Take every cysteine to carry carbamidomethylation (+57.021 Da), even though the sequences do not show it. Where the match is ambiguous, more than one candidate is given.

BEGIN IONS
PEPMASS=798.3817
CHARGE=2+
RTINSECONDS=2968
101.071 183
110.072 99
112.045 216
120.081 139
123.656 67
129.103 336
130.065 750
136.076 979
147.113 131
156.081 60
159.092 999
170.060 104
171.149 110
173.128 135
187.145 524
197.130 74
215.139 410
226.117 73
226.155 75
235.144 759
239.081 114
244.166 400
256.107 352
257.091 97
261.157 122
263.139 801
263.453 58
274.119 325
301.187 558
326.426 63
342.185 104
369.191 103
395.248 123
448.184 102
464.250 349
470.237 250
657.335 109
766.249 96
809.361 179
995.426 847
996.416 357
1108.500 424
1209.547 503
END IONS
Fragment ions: 129.103 y1-H2O, 136.076 Y immonium, 147.113 y1, 159.092 W immonium, 187.145 IT-CO internal, 197.130 IT-H2O internal, 215.139 IT internal, 226.155 y2-H2O, 244.166 y2, 256.107 b2-H2O, 274.119 b2, 301.187 y3, 369.191 b3-H2O, 464.250 y4, 470.237 b4-H2O, 809.361 y7, 995.426 y9, 1108.500 y10, 1209.547 y11
Hits:
1. WSITIGENCAYGPK	0.99
Calculated monoisotopic mass: 1594.7450 Da
Mass error: +2.4 ppm
Intensity explained: 62%
Bond coverage: 9 of 13

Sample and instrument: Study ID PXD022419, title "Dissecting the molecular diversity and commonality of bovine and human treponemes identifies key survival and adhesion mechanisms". Comparative genomics of bovine digital dermatitis treponemes, human treponemes and a bovine gastrointestinal treponeme, supported by shotgun proteomics of the sequenced strains grown in routine culture. Proteomes were used to confirm expression of genes unique to bovine strains, such as the phosphate utilisation cluster and the mannuronic acid sugar pathway. The sample: organism: Treponema pedis; material: cell pellet. Proteolysis was carried out with trypsin. The peptides were measured on Q Exactive.